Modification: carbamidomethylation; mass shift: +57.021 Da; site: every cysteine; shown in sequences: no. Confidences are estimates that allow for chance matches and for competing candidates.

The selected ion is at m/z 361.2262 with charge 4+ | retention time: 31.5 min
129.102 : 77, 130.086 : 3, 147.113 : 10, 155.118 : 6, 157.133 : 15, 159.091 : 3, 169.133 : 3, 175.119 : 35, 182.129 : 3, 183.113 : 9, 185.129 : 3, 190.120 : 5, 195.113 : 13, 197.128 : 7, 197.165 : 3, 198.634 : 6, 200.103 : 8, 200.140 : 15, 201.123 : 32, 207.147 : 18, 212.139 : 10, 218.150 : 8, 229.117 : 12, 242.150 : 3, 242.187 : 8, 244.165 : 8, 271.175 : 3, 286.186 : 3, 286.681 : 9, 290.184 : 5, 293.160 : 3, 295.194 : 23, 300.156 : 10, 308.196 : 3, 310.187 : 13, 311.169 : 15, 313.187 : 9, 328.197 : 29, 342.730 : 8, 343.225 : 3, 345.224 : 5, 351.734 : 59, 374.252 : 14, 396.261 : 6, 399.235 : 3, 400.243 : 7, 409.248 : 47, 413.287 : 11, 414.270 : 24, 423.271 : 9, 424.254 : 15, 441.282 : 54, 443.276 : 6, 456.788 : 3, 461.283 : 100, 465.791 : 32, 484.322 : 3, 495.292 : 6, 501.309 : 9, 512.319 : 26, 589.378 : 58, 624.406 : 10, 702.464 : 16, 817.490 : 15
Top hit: KAQIAIDIKSAKR
Est. probability: 0.99
PTMs: none | Molecular formula: C63H116N20O18 | Calculated mass: 1440.8776 Da | Matched intensity: 77% | Bonds covered: 10 of 12 | Source protein: Exosome RNA helicase MTR4 (MTREX, P42285) | Protein positions: 825-837 | Organism: Homo sapiens | Precursor neutral mass: 1440.876 Da | Order not fixed by the main ion series: K1-A2, A11-K12
Fragment assignments:
- 157.133: internal-IA-CO
- 175.119: y1
- 182.129: b2-H2O
- 183.113: b2-NH3
- 185.129: internal-IA
- 197.128: y5 3+
- 200.103: internal-AQ
- 200.140: b2
- 201.123: internal-ID-CO
- 212.139: b4-H2O 2+
- 229.117: internal-ID
- 242.150: internal-QI
- 242.187: internal-IK
- 286.186: y2-NH3
- 286.681: y5-NH3 2+
- 295.194: y5 2+
- 300.156: internal-AID
- 310.187: b3-H2O
- 311.169: b3-NH3
- 313.187: internal-AQI
- 328.197: b3
- 342.730: y6-H2O 2+
- 343.225: y6-NH3 2+
- 351.734: y6 2+
- 374.252: y3
- 400.243: y7-H2O 2+
- 409.248: y7 2+
- 413.287: a4
- 424.254: b4-NH3
- 441.282: b4
- 443.276: y4-H2O
- 456.788: y8-H2O 2+
- 461.283: y4
- 465.791: y8 2+
- 484.322: a5
- 495.292: b5-NH3
- 501.309: y9 2+
- 512.319: b5
- 589.378: y5
- 702.464: y6
- 817.490: y7

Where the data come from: Biological source: Homo sapiens. Proteolytic enzyme: trypsin. MS/MS fragmentation: HCD.